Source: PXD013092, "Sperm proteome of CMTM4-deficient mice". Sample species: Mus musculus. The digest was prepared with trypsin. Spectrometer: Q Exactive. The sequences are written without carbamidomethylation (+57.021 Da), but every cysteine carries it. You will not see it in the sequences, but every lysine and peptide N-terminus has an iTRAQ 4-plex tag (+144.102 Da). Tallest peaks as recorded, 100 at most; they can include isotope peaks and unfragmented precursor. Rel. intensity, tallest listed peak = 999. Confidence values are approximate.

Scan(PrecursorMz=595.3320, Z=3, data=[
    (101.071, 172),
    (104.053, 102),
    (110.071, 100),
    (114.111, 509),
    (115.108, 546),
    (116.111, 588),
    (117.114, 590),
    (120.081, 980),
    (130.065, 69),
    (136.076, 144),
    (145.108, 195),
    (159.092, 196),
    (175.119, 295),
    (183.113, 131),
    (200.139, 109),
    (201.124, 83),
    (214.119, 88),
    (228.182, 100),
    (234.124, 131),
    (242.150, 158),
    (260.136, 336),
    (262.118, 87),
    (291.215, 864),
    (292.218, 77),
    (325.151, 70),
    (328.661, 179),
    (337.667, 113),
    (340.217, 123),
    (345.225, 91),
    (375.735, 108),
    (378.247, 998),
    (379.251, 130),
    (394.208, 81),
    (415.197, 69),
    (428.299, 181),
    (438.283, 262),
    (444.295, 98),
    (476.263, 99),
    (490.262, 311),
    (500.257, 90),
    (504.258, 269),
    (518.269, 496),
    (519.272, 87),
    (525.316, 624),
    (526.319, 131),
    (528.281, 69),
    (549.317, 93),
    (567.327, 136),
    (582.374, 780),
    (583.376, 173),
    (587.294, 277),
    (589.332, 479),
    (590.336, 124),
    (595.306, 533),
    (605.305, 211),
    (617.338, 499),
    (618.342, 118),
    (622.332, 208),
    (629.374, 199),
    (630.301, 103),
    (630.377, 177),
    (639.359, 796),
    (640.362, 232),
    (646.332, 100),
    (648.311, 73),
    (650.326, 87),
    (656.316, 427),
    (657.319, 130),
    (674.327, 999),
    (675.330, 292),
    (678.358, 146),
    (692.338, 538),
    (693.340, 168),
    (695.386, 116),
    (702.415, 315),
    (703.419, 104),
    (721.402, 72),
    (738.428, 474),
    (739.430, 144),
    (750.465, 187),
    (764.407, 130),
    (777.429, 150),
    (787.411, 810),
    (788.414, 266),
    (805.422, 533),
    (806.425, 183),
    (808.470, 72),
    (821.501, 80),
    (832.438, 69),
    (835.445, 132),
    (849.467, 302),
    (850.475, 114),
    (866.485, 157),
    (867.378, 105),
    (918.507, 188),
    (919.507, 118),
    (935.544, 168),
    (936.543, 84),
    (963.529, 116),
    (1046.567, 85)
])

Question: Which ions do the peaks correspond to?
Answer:
291.215 y1
378.247 y2
525.316 y3
639.359 y4
738.428 y5
866.485 y6
260.136 b1
504.258 b3
605.305 b4
692.338 b5
805.422 b6
918.507 b7
1046.567 b8
622.332 y4-NH3
721.402 y5-NH3
849.467 y6-NH3
587.294 b4-H2O
674.327 b5-H2O
787.411 b6-H2O
476.263 a3
777.429 a6
589.332 precursor-H2O^3
183.113 internal-SL-H2O
201.124 internal-SL
214.119 internal-VN
234.124 internal-NF-CO
242.150 internal-IQ
262.118 internal-NF
101.071 immonium Q
120.081 immonium F
145.108 intact tag
114.111 reporter
115.108 reporter
116.111 reporter
117.114 reporter
292.218 y1 13C
379.251 y2 13C
526.319 y3 13C
640.362 y4 13C
675.330 b5-H2O 13C
693.340 b5 13C
739.430 y5 13C
788.414 b6-H2O 13C
806.425 b6 13C
850.475 y6-NH3 13C
919.507 b7 13C

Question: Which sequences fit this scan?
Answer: {"DPFTSLIQVNFSK": 0.99}

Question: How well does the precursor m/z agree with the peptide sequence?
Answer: Since the calculated m/z is 595.3326, the error works out to -1.0 ppm.

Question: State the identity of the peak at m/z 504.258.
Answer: The annotation at m/z 504.258 is b3, which stands for the first 3 residues (DPF), charge 1+.

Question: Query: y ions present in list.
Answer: y1, y2, y3, y4, y5 and y6.